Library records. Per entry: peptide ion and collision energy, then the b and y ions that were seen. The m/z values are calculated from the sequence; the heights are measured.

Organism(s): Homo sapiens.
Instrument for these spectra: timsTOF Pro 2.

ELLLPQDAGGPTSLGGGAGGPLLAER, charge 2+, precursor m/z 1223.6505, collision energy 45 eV
    356.218:12.0% (b3)
    375.199:100.0% (y3)
    469.302:94.0% (b4)
    488.283:96.4% (y4)
    601.367:34.9% (y5)
    694.413:50.6% (b6)
    809.440:91.6% (b7)
    812.462:74.7% (y8)
    880.477:96.4% (b8)
    940.521:55.4% (y10)
    994.520:59.0% (b10)
    1054.564:30.1% (y12)
    1449.758:44.6% (b15)
    1452.781:38.5% (y16)

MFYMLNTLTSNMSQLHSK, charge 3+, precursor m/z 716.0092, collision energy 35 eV
    279.116:60.0% (b2)
    442.180:71.6% (b3)
    699.378:54.7% (y6)
    787.404:100.0% (y14++)
    830.419:11.6% (y7)
    852.924:64.2% (y15++)
    934.456:48.4% (y16++)
    1000.457:47.4% (b17++)
    1031.494:93.7% (y9)
    1245.626:61.0% (y11)
    1346.673:47.4% (y12)

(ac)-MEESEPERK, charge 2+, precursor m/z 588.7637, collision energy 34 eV
    303.214:100.0% (y2)
    529.309:49.1% (y4)
    658.352:53.7% (y5)
    745.384:69.4% (y6)
    874.427:64.8% (y7)
    1003.469:55.6% (y8)

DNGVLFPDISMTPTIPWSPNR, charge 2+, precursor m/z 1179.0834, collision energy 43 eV
    499.251:100.0% (b5)
    646.320:60.0% (b6)
    756.379:64.7% (y6)
    1290.604:36.5% (b12)
    1601.788:22.4% (b15)

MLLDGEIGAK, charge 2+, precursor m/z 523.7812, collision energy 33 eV
    275.171:100.0% (y3)
    388.255:45.3% (y4)
    574.320:26.1% (y6)
    689.346:34.8% (y7)
    802.430:44.1% (y8)
    915.515:21.7% (y9)

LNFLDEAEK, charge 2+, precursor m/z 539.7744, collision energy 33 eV
    228.134:78.5% (b2)
    347.193:100.0% (y3)
    476.235:63.6% (y4)
    591.262:85.9% (y5)
    603.314:51.2% (b5)
    704.346:91.7% (y6)
    851.415:43.0% (y7)
    965.457:19.8% (y8)

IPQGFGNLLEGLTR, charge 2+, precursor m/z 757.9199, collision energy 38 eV
    446.272:49.6% (y4)
    688.399:100.0% (y6)
    801.483:50.4% (y7)
    940.525:8.0% (b9)
    972.547:7.2% (y9)
    1176.637:60.0% (y11)
    1304.696:56.0% (y12)

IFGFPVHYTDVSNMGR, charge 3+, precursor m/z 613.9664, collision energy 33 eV
    589.287:87.2% (b10++)
    590.264:70.5% (y10++)
    663.324:59.0% (y6)
    688.325:88.5% (y12++)
    863.904:100.0% (y15++)
    879.399:41.0% (y8)
    1042.462:59.0% (y9)
    1179.521:25.6% (y10)
    1278.590:12.8% (y11)